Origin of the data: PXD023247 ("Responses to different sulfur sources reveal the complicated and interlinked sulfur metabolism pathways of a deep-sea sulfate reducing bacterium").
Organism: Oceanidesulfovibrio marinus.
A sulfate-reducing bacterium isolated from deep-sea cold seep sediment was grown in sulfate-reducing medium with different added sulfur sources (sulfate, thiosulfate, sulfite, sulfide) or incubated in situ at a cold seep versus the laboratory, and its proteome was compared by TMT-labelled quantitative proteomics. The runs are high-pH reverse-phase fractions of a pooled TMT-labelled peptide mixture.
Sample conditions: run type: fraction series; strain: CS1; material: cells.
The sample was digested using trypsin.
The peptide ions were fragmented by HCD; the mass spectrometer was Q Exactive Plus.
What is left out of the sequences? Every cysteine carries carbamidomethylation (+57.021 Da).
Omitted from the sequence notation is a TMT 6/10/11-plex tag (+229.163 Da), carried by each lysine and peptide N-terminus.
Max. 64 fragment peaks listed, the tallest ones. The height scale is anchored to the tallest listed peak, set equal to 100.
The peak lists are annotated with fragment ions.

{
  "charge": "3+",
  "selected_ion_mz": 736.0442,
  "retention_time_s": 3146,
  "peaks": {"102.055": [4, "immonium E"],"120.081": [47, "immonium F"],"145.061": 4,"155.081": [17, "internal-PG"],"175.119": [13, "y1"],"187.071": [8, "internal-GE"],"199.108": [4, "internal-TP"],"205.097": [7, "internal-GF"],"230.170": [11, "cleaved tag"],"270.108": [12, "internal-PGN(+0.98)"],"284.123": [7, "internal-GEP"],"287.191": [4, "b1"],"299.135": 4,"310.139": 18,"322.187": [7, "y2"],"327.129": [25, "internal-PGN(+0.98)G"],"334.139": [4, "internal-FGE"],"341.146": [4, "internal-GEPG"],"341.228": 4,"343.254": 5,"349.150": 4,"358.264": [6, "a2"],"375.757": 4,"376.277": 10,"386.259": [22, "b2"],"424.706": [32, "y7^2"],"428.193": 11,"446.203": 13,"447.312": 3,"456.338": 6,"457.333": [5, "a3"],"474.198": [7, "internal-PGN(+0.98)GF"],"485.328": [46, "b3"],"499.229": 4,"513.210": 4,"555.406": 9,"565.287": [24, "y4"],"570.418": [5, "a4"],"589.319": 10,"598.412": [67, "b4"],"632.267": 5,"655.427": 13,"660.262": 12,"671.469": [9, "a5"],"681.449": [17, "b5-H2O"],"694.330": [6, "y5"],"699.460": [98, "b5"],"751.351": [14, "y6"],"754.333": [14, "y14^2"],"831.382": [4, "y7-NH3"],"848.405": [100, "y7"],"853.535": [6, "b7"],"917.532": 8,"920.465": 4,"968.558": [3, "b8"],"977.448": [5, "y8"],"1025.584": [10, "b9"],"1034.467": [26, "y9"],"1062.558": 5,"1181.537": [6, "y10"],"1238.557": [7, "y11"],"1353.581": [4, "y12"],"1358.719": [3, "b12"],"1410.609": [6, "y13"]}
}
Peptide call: GVVLTPGN(+0.98)GFGEPGEGWFR
Probability correct: 99%
Monoisotopic mass: 2205.1058 Da | Mass error: +2.3 ppm | Backbone bonds with an ion: 17 of 18 | Neutral mass: 2205.111 Da